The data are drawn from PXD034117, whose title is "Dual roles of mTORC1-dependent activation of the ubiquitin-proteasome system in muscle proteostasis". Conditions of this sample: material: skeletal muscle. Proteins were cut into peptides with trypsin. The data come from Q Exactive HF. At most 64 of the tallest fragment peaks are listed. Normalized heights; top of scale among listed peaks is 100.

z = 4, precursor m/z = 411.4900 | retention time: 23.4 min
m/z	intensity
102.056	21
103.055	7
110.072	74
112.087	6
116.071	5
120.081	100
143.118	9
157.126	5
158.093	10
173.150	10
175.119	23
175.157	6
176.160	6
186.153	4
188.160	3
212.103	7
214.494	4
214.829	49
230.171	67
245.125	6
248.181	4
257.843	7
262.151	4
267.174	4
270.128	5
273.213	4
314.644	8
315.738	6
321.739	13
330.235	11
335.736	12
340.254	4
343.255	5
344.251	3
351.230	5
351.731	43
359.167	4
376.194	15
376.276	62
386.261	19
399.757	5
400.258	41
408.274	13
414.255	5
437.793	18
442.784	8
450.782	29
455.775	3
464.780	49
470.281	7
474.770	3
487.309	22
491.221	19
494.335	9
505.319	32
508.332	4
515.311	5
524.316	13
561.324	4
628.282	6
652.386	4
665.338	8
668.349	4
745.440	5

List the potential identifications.
[+229.1629]-K[+229.1629]DLSIHDNSR
Probability correct: 99%

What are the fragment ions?
175.119,y1
262.151,y2
376.194,y3
491.221,y4
628.282,y5
314.644,y5 2+
351.731,b2 2+
408.274,b3 2+
508.332,b5 2+
158.093,y1-NH3
245.125,y2-NH3
359.167,y3-NH3
399.757,b3-NH3 2+
442.784,b4-H2O 2+
110.072,immonium H
112.087,immonium R-NH3
230.171,tag ion